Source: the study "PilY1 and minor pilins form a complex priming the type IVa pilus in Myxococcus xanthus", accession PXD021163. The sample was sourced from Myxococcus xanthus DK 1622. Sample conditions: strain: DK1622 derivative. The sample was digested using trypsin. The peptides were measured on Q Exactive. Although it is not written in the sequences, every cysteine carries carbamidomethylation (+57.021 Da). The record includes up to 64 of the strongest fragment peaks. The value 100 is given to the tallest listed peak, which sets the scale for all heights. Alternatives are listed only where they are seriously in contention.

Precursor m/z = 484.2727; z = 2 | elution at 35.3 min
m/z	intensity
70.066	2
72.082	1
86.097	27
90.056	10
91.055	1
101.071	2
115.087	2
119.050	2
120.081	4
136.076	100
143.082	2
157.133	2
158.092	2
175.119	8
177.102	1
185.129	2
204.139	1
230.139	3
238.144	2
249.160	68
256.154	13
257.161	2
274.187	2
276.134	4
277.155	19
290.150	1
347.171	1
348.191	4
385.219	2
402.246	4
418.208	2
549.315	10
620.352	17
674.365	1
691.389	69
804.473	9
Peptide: YLAAFQVR, confident, 99%
Modified residues: none; Molecular formula: C46H70N12O11; Monoisotopic mass: 966.5287 Da; Bond coverage: 7 of 7
Fragment ions:
  175.119 y1
  274.187 y2
  402.246 y3
  549.315 y4
  620.352 y5
  691.389 y6
  804.473 y7
  277.155 b2
  348.191 b3
  158.092 y1-NH3
  257.161 y2-NH3
  385.219 y3-NH3
  674.365 y6-NH3
  249.160 a2
  115.087 internal AA-CO
  143.082 internal AA
  157.133 internal LA-CO
  185.129 internal LA
  276.134 internal FQ
  290.150 internal AAF
  347.171 internal AFQ
  418.208 internal AAFQ
  72.082 imm. V
  86.097 imm. L/I
  101.071 imm. Q
  120.081 imm. F
  136.076 imm. Y